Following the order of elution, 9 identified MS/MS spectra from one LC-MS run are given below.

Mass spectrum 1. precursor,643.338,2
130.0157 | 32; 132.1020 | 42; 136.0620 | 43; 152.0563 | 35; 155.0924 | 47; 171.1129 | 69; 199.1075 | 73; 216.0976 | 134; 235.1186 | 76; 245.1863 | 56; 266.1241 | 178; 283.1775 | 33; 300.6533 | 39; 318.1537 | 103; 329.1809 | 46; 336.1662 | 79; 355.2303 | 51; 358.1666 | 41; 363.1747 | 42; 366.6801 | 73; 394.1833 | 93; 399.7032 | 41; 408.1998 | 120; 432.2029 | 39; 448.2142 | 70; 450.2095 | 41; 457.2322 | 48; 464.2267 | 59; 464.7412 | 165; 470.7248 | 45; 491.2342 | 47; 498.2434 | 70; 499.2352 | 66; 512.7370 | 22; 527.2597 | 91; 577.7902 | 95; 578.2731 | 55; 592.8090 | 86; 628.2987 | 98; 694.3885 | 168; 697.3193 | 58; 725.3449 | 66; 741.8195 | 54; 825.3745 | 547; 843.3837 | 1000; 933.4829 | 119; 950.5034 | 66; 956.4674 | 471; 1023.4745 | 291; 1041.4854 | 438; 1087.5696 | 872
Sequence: TPHQQPHSQIL
Estimated probability: 0.99
Peak labels: y1 = 132.1020, a2 = 171.1129, b2 = 199.1075, y2 = 245.1863, b3-H2O = 318.1537, SQI internal = 329.1809, b3 = 336.1662, PHQ internal = 363.1747, HQQ internal = 394.1833, b8-H2O 2+ = 448.2142, QPHS internal = 450.2095, b4 = 464.2267, PHQQ internal = 491.2342, b9-NH3 2+ = 512.7370, b10 2+ = 577.7902, y10 2+ = 592.8090, y6 = 694.3885, PHQQPH internal = 725.3449, y8-NH3 = 933.4829, y8 = 950.5034, b9-H2O = 1023.4745, b9 = 1041.4854, y9 = 1087.5696

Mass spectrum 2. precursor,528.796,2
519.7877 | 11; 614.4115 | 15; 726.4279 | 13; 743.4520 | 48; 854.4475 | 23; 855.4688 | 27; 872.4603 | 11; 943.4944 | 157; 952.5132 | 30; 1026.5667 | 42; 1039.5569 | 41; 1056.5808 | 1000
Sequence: SPEERVRAL
Estimated probability: 0.90
Peak labels: parent-H2O 2+ = 519.7877, y5 = 614.4115, y6-NH3 = 726.4279, y6 = 743.4520, b7 = 854.4475, y7-NH3 = 855.4688, y8-NH3 = 952.5132, parent = 1056.5808

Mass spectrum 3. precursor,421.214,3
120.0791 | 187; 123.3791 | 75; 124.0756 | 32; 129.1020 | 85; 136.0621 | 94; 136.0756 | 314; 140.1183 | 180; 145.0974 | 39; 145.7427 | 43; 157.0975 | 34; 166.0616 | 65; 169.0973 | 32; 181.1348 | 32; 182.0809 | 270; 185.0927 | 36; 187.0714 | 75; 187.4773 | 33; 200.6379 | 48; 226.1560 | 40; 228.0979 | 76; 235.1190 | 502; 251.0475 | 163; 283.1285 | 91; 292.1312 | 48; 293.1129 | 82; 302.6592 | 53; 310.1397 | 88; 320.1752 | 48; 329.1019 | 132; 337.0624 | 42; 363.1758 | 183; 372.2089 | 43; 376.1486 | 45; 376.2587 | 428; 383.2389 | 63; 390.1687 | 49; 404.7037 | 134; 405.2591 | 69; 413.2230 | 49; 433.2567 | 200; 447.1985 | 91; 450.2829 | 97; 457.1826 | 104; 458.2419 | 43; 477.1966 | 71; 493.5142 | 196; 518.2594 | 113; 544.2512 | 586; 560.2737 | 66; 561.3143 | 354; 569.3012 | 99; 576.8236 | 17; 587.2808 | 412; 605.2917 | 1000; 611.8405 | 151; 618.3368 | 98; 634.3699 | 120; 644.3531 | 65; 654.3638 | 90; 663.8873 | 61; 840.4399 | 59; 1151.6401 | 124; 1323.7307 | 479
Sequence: KPYESIPHQY
Estimated probability: 0.99
Peak labels: imm(Y) = 136.0756, y1 = 182.0809, b2 = 226.1560, y2-H2O = 292.1312, y2-NH3 = 293.1129, y2 = 310.1397, PHQ internal = 363.1758, PYE internal = 390.1687, y3 = 447.1985, PYES internal = 477.1966, b4 = 518.2594, y4 = 544.2512, b5-H2O = 587.2808, b5 = 605.2917

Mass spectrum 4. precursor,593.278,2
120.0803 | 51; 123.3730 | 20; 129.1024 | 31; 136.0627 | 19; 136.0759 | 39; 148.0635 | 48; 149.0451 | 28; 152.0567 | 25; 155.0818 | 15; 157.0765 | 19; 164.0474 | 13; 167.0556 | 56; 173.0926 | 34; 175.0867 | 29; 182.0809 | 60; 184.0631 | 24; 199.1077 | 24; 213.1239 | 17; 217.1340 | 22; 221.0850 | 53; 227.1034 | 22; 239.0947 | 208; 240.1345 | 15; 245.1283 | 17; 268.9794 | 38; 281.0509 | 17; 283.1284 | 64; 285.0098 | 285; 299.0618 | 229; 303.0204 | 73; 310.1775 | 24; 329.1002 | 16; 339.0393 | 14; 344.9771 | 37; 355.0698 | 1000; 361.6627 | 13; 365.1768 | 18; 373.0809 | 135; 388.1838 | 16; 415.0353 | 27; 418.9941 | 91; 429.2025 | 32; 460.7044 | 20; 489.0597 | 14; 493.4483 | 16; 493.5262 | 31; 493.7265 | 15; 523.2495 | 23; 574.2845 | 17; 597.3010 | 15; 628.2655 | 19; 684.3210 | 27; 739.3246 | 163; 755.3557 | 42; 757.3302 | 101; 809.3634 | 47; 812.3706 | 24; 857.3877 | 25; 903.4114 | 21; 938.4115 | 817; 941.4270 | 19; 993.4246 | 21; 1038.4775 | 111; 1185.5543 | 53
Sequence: FPESANEKTY
Estimated probability: 0.90
Peak labels: imm(F) = 120.0803, imm(Y) = 136.0759, y1 = 182.0809, a2 = 217.1340, b2 = 245.1283, y2 = 283.1284, b9-H2O 2+ = 493.7265, y4-NH3 = 523.2495, b6-H2O = 628.2655, b7-H2O = 757.3302, y7 = 812.3706, b8 = 903.4114, y8 = 941.4270, y9 = 1038.4775

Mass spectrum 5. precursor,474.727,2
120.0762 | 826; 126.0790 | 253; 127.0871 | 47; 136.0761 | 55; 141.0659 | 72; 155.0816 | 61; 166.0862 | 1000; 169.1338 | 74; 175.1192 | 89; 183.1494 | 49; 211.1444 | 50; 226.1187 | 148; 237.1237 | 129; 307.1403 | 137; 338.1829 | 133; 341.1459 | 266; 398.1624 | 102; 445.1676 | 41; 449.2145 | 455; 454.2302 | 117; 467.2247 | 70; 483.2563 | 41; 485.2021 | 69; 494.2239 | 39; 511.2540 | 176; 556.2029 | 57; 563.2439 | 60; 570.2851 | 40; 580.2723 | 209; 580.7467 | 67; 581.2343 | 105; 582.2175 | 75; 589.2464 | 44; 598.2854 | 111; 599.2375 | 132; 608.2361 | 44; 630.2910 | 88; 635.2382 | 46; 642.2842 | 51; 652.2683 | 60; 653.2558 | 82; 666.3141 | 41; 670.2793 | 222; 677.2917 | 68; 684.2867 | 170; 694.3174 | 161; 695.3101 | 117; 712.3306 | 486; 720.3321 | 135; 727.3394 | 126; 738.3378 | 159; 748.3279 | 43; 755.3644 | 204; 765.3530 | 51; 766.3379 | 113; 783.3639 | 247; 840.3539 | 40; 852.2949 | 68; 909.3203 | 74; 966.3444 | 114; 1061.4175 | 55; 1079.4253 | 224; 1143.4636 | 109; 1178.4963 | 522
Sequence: LPQDGSNAF
Estimated probability: 0.98
Peak labels: y1 = 166.0862, a2 = 183.1494, b2 = 211.1444, y2 = 237.1237, PQD internal = 341.1459, b4 = 454.2302, a5 = 483.2563, PQDGS internal = 485.2021, b5-NH3 = 494.2239, b5 = 511.2540, a6 = 570.2851, b6-H2O = 580.2723, b6 = 598.2854, b7-H2O = 694.3174, b7 = 712.3306, a8 = 755.3644, b8-H2O = 765.3530, b8-NH3 = 766.3379, b8 = 783.3639

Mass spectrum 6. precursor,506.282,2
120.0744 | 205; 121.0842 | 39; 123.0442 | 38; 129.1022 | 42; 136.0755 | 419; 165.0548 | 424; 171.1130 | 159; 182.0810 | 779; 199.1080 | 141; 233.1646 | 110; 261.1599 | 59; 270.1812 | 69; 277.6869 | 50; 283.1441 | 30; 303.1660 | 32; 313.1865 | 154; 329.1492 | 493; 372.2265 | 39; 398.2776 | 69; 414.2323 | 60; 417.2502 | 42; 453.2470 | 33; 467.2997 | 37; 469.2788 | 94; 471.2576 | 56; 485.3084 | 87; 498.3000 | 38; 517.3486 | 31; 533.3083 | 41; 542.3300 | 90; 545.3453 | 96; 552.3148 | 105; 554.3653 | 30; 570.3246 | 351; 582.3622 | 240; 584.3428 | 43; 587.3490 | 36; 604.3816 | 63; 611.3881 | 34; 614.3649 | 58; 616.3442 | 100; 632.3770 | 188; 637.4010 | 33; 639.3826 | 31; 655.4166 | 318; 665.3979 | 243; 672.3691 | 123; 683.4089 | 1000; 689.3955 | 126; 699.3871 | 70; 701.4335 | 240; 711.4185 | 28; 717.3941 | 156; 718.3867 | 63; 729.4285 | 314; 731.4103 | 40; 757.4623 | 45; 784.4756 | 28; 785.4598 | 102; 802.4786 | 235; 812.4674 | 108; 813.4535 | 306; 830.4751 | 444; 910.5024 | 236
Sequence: TPSKGVLFY
Estimated probability: 0.99
Peak labels: imm(Y) = 136.0755, a2 = 171.1130, y1 = 182.0810, b2 = 199.1080, LF-CO internal = 233.1646, LF internal = 261.1599, GVL internal = 270.1812, PSK internal = 313.1865, y2 = 329.1492, SKGV internal = 372.2265, KGVL internal = 398.2776, b4 = 414.2323, GVLF internal = 417.2502, b5-H2O = 453.2470, PSKGV internal = 469.2788, b5 = 471.2576, a6 = 542.3300, b6-H2O = 552.3148, b6 = 570.3246, PSKGVL internal = 582.3622, a7 = 655.4166, b7-H2O = 665.3979, b7 = 683.4089, a8 = 802.4786, b8-H2O = 812.4674, y7 = 813.4535, b8 = 830.4751, y8 = 910.5024

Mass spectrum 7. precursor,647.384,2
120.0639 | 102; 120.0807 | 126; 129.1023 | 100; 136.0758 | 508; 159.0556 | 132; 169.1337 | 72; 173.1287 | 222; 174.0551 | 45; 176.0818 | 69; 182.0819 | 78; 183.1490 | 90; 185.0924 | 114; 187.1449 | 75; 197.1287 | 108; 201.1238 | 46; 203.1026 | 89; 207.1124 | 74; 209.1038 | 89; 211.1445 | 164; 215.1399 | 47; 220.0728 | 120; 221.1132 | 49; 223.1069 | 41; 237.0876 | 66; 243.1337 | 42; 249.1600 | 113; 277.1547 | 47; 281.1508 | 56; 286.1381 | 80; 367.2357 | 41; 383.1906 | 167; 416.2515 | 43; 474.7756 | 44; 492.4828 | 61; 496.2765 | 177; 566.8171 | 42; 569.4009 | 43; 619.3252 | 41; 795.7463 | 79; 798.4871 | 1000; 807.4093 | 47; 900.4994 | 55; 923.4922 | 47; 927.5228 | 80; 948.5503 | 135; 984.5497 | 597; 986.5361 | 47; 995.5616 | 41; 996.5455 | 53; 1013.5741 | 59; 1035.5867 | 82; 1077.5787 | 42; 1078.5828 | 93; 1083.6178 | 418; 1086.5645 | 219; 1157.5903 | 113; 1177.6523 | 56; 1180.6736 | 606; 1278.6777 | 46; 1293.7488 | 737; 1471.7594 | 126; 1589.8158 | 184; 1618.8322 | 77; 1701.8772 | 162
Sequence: LPVGEPVTNVRL
Estimated probability: 0.90
Peak labels: a2 = 183.1490, b2 = 211.1445, VGE internal = 286.1381, b4 = 367.2357, PVGE internal = 383.1906, b5 = 496.2765, y7 = 798.4871, y8 = 927.5228, y9 = 984.5497, y10 = 1083.6178, y11 = 1180.6736, parent = 1293.7488

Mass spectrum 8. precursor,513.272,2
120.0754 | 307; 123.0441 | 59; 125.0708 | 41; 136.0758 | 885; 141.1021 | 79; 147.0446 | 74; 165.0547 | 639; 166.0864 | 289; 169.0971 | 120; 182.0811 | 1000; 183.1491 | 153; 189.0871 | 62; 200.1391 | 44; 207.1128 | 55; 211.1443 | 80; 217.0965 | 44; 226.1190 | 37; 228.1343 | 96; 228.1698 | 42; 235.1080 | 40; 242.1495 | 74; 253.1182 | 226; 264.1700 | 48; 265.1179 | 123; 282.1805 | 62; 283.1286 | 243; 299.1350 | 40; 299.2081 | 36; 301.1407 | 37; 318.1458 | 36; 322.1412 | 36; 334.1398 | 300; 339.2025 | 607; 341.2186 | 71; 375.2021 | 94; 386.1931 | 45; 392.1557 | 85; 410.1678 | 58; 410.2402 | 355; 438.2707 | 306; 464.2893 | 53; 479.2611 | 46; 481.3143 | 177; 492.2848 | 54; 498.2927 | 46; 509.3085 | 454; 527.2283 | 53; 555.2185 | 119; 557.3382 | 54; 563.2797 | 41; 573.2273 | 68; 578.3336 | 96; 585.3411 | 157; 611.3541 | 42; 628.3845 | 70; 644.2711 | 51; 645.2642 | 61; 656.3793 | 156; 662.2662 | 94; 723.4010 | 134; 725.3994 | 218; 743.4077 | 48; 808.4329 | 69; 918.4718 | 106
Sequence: APIQVFSTY
Estimated probability: 0.99
Peak labels: imm(Y) = 136.0758, a2 = 141.1021, b2 = 169.0971, y1 = 182.0811, PI-CO internal = 183.1491, ST internal = 189.0871, QV-CO internal = 200.1391, FS-CO internal = 207.1128, PI internal = 211.1443, FS-H2O internal = 217.0965, QV internal = 228.1343, FS internal = 235.1080, IQ internal = 242.1495, b3-H2O = 264.1700, y2-H2O = 265.1179, b3 = 282.1805, y2 = 283.1286, PIQ internal = 339.2025, IQV internal = 341.2186, QVF internal = 375.2021, b4 = 410.2402, PIQV internal = 438.2707, a5 = 481.3143, b5-NH3 = 492.2848, b5 = 509.3085, PIQVF internal = 585.3411, a6 = 628.3845, b6 = 656.3793, b7-H2O = 725.3994, b7 = 743.4077

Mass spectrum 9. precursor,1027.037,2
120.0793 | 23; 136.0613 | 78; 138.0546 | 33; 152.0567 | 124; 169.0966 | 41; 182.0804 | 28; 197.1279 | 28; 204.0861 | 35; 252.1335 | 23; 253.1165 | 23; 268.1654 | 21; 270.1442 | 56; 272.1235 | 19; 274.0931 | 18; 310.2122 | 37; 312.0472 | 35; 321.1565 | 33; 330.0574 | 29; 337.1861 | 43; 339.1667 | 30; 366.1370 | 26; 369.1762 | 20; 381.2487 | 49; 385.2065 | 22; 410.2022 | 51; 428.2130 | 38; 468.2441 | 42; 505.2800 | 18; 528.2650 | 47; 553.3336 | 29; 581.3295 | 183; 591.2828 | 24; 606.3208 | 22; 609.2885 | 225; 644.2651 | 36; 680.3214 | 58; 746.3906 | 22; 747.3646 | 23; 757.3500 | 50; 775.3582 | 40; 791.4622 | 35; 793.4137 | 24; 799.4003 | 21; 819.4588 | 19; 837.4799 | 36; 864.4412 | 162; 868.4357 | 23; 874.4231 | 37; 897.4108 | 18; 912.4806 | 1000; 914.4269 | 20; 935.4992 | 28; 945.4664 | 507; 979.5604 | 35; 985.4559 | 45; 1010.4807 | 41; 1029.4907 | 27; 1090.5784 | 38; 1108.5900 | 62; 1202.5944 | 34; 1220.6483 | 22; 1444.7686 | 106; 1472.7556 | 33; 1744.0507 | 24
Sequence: AEAPVLPLSTEPPAAPATSAY
Estimated probability: 0.99
Peak labels: y1 = 182.0804, PAT-H2O internal = 252.1335, y2 = 253.1165, APV internal = 268.1654, PAT internal = 270.1442, b3 = 272.1235, PVL internal = 310.2122, PPAA internal = 337.1861, b4 = 369.1762, APVL internal = 381.2487, PATSA internal = 428.2130, b5 = 468.2441, PPAAPA internal = 505.2800, PLSTE internal = 528.2650, a6 = 553.3336, b6 = 581.3295, y6-H2O = 591.2828, y6 = 609.2885, y7 = 680.3214, b8 = 791.4622, y10 = 945.4664, b10 = 979.5604, b11-H2O = 1090.5784, b11 = 1108.5900, b15 = 1444.7686

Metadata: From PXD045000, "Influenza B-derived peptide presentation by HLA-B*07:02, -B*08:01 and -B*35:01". The sample derives from Homo sapiens. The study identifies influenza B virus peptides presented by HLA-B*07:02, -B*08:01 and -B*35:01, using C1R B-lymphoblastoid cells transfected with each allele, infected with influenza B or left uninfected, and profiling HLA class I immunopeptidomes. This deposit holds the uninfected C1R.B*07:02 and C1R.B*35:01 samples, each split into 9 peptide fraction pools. No protease was used to prepare these peptides. Note that the instrument was Q Exactive.